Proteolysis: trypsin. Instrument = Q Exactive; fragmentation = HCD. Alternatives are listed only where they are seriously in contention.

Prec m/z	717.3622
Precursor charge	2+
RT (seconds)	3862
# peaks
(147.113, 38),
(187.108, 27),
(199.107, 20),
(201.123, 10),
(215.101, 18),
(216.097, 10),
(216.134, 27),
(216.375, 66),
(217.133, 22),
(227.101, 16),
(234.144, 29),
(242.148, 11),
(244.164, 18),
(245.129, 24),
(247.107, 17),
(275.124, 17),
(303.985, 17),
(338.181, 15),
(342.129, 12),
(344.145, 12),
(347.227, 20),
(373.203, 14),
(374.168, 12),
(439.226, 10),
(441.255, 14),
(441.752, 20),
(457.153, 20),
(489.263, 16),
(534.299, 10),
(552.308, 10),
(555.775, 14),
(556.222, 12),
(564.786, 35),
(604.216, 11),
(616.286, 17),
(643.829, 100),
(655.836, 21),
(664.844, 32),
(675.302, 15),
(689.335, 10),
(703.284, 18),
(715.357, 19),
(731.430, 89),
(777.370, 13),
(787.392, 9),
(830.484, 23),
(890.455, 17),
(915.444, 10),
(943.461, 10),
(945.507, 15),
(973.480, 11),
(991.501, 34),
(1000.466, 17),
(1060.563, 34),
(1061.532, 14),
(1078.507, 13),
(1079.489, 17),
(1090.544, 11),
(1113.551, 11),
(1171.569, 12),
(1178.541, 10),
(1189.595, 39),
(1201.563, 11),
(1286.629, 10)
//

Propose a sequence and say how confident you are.
FPEDDVPSTVLSK (firm, 99%)

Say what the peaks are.
147.113  y1
234.144  y2
347.227  y3
731.430  y7
830.484  y8
945.507  y9
1060.563  y10
1189.595  y11
1286.629  y12
643.829  y12++
245.129  b2
374.168  b3
604.216  b5
703.284  b6
216.134  y2-H2O
1171.569  y11-H2O
217.133  a2
187.108  internal DV-CO
199.107  internal PE-CO
201.123  internal TV
215.101  internal DV
227.101  internal PE
342.129  internal PED
457.153  internal PEDD
556.222  internal PEDDV

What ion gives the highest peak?
That peak, m/z 643.829, is y12++: the last 12 residues (PEDDVPSTVLSK), charge 2+.

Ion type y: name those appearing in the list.
y1, y2, y3, y7, y8, y9, y10, y11 and y12.